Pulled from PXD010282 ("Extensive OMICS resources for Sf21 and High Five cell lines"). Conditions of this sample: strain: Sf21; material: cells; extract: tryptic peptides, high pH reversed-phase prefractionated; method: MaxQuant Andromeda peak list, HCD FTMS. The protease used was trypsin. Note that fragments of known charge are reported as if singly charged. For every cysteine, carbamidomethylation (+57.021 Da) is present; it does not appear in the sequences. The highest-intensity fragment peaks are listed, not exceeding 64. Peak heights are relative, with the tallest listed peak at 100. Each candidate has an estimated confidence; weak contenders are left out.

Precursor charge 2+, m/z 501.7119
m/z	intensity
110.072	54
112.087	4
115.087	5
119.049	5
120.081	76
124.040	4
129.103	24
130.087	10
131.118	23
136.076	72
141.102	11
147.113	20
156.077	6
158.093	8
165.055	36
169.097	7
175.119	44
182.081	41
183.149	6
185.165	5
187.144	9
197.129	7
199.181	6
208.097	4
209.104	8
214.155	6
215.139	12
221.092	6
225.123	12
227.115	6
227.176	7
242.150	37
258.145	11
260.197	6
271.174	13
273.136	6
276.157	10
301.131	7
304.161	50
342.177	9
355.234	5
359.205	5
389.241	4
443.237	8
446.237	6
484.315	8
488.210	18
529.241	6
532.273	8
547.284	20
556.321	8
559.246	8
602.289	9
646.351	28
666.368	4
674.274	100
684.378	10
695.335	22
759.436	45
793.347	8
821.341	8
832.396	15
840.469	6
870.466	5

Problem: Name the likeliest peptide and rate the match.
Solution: SREDADFY
Estimated probability: 95%

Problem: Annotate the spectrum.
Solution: {"182.081": "y(1)", "488.210": "b(4)", "559.246": "b(5)", "674.274": "b(6)", "821.341": "b(7)", "227.115": "b(2)-NH3", "793.347": "a(7)", "112.087": "Imm-R-NH3", "120.081": "Imm-F", "136.076": "Imm-Y"}

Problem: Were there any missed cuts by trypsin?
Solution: The enzyme failed to cut after R2, giving a count of 1.

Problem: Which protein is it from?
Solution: Large ribosomal subunit protein eL33 (LOC118262915, Q962S9, Spodoptera frugiperda), residues 81 to 88.

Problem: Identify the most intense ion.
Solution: The annotation at m/z 674.274 is b(6), which stands for the first 6 residues (SREDAD), charge 1+.

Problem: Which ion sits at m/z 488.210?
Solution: m/z 488.210 is due to b(4), that is, the first 4 residues (SRED), charge 1+.